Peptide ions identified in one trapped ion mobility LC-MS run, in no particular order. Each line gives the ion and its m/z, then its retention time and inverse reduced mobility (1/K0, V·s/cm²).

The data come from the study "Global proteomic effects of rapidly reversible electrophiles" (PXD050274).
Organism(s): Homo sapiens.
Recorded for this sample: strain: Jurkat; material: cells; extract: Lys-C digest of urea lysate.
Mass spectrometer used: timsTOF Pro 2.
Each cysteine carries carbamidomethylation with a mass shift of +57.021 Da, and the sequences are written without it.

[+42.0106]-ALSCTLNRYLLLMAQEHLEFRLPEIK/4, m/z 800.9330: 53.4 min, 1/K0 0.965
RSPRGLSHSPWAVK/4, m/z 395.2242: 19.9 min, 1/K0 0.774
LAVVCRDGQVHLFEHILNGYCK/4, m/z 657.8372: 35.9 min, 1/K0 0.918
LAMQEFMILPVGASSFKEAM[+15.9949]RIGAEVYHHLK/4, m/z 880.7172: 52.4 min, 1/K0 1.129
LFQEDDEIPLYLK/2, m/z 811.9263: 41.2 min, 1/K0 1.093
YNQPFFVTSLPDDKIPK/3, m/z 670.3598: 37.6 min, 1/K0 0.983
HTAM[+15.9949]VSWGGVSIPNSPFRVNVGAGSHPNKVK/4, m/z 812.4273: 32.4 min, 1/K0 1.080
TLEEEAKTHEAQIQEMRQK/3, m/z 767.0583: 25.0 min, 1/K0 1.000
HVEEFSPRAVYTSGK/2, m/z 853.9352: 23.5 min, 1/K0 1.089
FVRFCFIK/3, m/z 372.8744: 33.5 min, 1/K0 0.725
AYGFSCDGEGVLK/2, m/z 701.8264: 31.1 min, 1/K0 1.006
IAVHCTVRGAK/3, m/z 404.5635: 14.7 min, 1/K0 0.714
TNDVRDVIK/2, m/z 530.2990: 21.0 min, 1/K0 0.861
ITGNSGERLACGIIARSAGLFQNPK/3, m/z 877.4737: 38.5 min, 1/K0 1.128
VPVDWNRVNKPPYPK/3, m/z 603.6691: 28.6 min, 1/K0 0.876
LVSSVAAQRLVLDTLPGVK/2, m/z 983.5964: 39.5 min, 1/K0 1.267